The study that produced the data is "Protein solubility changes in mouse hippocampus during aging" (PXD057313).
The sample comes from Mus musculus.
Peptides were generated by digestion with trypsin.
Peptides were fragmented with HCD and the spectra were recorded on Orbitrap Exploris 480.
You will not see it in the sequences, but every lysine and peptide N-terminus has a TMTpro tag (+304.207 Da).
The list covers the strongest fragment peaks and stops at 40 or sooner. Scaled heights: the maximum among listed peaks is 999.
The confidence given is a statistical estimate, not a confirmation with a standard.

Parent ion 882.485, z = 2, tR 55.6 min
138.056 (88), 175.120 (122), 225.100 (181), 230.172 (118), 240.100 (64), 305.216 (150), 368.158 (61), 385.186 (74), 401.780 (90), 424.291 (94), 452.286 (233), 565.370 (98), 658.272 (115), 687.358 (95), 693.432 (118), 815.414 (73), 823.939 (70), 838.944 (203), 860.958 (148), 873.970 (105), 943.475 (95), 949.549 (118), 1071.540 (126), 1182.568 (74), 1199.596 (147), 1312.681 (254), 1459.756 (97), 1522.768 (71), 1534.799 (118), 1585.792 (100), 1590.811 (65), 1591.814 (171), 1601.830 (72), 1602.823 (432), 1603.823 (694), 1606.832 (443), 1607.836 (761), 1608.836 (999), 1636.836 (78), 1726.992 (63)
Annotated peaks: 175.120 y1, 305.216 intact tag, 385.186 internal QQQ, 424.291 a1, 452.286 b1, 565.370 b2, 687.358 y5, 693.432 b3, 815.414 y6, 873.970 parent-NH3++, 943.475 y7, 949.549 b5, 1071.540 y8, 1182.568 y9-NH3, 1199.596 y9, 1312.681 y10
Top candidate: FLQQQQQQQQR - 99%
Modifications: only the fixed ones; Molecular formula: C69[13C]7H123N23[15N]2O23; Theoretical neutral mass: 1762.9399 Da; Cleavages seen: 7 of 10; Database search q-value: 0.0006; Protein match: Cytoplasmic tRNA 2-thiolation protein 2 (Ctu2, Q3U308); Residues: 181-191; Organism: Mus musculus; Measured neutral mass: 1762.955 Da